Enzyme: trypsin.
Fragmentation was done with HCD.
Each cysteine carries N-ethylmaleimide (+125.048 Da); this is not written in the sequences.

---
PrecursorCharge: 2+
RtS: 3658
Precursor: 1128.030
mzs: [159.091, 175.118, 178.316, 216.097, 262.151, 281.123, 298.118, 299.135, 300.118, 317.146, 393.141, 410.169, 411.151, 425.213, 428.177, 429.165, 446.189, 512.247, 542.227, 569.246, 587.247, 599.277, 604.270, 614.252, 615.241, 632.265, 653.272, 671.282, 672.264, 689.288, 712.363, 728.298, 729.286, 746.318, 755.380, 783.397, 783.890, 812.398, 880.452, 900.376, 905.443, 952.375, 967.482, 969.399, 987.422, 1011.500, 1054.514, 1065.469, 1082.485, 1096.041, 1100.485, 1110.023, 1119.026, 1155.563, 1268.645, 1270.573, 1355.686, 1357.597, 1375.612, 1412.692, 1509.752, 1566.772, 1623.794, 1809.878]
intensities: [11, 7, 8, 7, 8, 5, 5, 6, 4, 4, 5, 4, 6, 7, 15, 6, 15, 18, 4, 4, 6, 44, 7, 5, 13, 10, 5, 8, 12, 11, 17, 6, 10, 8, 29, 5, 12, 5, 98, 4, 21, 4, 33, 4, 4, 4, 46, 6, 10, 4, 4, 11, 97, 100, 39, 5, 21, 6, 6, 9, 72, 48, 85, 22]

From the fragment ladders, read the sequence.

Neutral mass 2254.045 Da (precursor m/z 1128.030, 2+).

y ions in order from the C-terminus, measured from water plus a proton (19.018):
y1 175.118: +156.100 = R
y2 262.151: +87.033 = S
y3 425.213: +163.062 = Y
y4 512.247: +87.034 = S
y5 599.277: +87.030 = S
y6 712.363: +113.086 = L/I
y7 783.397: +71.034 = A
y8 880.452: +97.055 = P
y9 967.482: +87.030 = S
y10 1054.514: +87.032 = S
y11 1155.563: +101.049 = T
y12 1268.645: +113.082 = L/I
y13 1355.686: +87.041 = S
y14 1412.692: +57.006 = G
y15 1509.752: +97.060 = P
y16 1566.772: +57.020 = G
y17 1623.794: +57.022 = G
y18 1809.878: +186.084 = W
Beyond the last y ion, up to the whole peptide (MH+): 445.17 = a gap, left open

b series, N-terminal end first, starting from the mass of a proton (1.007):
b2 216.097: +215.090 = tentatively N + T, or Q + S, order unknown
b3 317.146: +101.049 = T
b4 446.189: +129.043 = E
b5 632.265: +186.076 = W
b6 689.288: +57.023 = G
b? 900.376: +211.088 = tentatively N + P, order unknown
b? 987.422: +87.046 = S
b? 1375.612: +388.190 = a gap, left open

Partial sequence: [215.090]TEWGGPGSLTSSPALSSYSR. Leu and Ile weigh the same, so both are written L.

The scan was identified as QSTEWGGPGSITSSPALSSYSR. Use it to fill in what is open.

The gap of 215.090 is QS, calculated 215.091.
The whole peptide comes to 2254.050 Da, against 2254.045 measured.

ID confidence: almost certain, 99%
Peaks accounted for: 159.09 imm(W), 175.12 y1, 216.10 b2, 262.15 y2, 299.14 b3-18, 300.12 b3-17, 317.15 b3, 425.21 y3, 428.18 b4-18, 429.17 b4-17, 446.19 b4, 512.25 y4, 599.28 y5, 604.27 a5, 614.25 b5-18, 615.24 b5-17, 632.27 b5, 671.28 b6-18, 672.26 b6-17, 689.29 b6, 712.36 y6, 728.30 b7-18, 729.29 b7-17, 755.38 y15(2+), 783.40 y7, 783.89 y16(2+), 812.40 y17(2+), 880.45 y8, 900.38 b9, 905.44 y18(2+), 967.48 y9, 969.40 b10-18, 987.42 b10, 1054.51 y10, 1082.49 b11-18, 1119.03 p-18(2+), 1155.56 y11, 1268.65 y12, 1270.57 b13-18, 1355.69 y13, 1357.60 b14-18, 1375.61 b14, 1412.69 y14, 1509.75 y15, 1566.77 y16, 1623.79 y17, 1809.88 y18